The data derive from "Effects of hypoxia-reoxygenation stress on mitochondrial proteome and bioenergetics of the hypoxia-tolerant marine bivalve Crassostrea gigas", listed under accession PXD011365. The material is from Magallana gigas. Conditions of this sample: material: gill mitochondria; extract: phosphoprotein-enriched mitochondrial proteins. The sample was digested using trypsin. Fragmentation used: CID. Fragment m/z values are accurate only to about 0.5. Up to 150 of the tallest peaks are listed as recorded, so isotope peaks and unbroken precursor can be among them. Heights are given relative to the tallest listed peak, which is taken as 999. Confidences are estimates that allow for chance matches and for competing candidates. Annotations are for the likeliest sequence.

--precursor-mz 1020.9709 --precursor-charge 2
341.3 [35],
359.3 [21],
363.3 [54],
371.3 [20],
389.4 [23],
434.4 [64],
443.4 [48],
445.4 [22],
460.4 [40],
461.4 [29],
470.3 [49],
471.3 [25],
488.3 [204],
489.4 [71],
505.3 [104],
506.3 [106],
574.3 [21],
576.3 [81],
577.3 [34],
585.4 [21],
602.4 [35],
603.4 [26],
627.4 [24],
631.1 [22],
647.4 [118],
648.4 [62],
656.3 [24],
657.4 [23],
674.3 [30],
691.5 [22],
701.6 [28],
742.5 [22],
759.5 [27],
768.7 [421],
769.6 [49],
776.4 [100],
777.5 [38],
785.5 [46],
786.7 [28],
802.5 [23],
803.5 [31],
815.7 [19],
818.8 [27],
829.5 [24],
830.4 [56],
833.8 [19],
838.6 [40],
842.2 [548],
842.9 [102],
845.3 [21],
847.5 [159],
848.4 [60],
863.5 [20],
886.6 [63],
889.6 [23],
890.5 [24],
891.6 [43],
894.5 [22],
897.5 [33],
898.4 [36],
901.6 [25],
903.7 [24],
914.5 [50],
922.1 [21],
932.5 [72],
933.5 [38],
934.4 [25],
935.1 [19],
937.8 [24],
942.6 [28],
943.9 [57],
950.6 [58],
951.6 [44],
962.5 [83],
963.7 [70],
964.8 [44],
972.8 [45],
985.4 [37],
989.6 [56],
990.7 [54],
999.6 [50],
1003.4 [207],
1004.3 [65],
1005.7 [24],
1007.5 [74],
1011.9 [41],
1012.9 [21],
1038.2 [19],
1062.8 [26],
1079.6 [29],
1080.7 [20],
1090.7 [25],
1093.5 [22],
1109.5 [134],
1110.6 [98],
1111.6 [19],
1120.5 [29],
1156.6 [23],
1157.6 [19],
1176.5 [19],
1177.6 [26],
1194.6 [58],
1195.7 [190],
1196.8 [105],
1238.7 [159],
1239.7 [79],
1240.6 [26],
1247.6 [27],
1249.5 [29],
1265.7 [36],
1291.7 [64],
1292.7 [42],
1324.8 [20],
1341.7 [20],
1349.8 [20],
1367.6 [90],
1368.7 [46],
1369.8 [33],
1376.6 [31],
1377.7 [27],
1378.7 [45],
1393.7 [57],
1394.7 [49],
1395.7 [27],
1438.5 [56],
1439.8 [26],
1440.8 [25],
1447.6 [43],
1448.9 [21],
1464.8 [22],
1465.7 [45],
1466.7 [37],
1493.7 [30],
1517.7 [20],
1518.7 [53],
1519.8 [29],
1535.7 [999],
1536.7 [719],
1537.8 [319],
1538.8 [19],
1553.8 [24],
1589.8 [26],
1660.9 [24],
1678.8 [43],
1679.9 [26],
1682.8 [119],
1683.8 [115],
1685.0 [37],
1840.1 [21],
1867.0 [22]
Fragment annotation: 341.3 [b4-H2O]; 359.3 [b4]; 363.3 [y3]; 488.3 [b5-H2O or y5-NH3]; 505.3 [y5]; 506.3 [b5]; 576.3 [y6]; 577.3 [y6 isotope]; 585.4 [b6-H2O]; 647.4 [y7]; 648.4 [y7 isotope]; 656.3 [b7-H2O]; 674.3 [b7]; 768.7 [y15^2+]; 776.4 [y8]; 777.5 [y8 isotope]; 803.5 [b8]; 830.4 [y9-NH3]; 842.2 [y16^2+]; 847.5 [y9]; 848.4 [y9 isotope]; 914.5 [b9-H2O]; 932.5 [b9]; 933.5 [b9 isotope]; 962.5 [y10]; 1079.6 [b10]; 1080.7 [b10 isotope]; 1109.5 [y11]; 1110.6 [y11 isotope]; 1176.5 [b11-H2O]; 1194.6 [b11]; 1238.7 [y12]; 1239.7 [y12 isotope]; 1247.6 [b12-H2O]; 1265.7 [b12]; 1367.6 [y13]; 1368.7 [y13 isotope]; 1376.6 [b13-H2O]; 1377.7 [b13-H2O isotope]; 1394.7 [b13]; 1395.7 [b13 isotope]; 1447.6 [b14-H2O]; 1465.7 [b14]; 1466.7 [b14 isotope]; 1517.7 [y15-H2O]; 1535.7 [y15]; 1589.8 [b16-H2O]; 1660.9 [b17-H2O]; 1678.8 [b17]; 1679.9 [b17 isotope]; 1682.8 [y16]; 1683.8 [y16 isotope]
Leading candidate: TGTVFPAEEFDAEAAAAGMR - 99%
PTMs: none | Calculated mass: 2039.9259 Da | Cleavages seen: 12 of 19 | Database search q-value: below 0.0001 | Order taken from the database: T1-V4, P6-A7, G18-R20